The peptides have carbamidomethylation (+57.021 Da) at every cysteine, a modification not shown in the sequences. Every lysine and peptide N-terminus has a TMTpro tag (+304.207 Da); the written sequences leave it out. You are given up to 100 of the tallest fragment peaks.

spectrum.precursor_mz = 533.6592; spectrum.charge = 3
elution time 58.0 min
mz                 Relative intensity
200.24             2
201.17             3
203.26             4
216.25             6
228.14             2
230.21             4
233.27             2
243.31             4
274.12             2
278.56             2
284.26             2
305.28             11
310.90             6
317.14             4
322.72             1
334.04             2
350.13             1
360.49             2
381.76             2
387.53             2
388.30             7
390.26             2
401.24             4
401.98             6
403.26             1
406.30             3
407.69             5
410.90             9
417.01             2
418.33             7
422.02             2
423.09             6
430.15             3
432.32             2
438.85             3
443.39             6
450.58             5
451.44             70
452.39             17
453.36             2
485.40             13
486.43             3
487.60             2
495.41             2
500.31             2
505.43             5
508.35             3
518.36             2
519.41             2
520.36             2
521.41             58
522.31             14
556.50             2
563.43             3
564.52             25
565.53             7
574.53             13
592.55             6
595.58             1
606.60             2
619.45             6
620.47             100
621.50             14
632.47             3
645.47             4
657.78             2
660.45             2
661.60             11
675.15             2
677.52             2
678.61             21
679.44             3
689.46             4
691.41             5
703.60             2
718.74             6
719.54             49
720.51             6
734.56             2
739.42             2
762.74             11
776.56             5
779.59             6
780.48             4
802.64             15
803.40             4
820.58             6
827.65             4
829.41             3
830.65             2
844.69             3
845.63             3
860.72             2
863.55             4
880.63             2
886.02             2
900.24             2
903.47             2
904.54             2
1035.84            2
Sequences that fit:
1. TDVVTTNLK | 99%
PTMs: only the fixed ones
Backbone bonds with an ion: 8 of 8
Measured neutral mass: 1597.956 Da
Marked peaks:
406.30: b1
410.90: b5++
451.44: y1
452.39: y1 M+1
521.41: b2
522.31: b2 M+1
564.52: y2
565.53: y2 M+1
592.55: a3
620.47: b3
621.50: b3 M+1
661.60: y3-NH3
678.61: y3
679.44: y3 M+1
719.54: b4
720.51: b4 M+1
779.59: y4
780.48: y4 M+1
802.64: b5-H2O
820.58: b5

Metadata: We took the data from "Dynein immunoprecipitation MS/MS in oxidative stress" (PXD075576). The specimen is from Homo sapiens. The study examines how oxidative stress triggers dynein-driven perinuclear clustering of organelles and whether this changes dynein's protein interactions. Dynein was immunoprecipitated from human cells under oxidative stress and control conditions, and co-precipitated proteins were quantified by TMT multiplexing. Digestion enzyme: trypsin. How were the spectra acquired? On Orbitrap Eclipse, using HCD. Fragment tolerance: 0.5 m/z.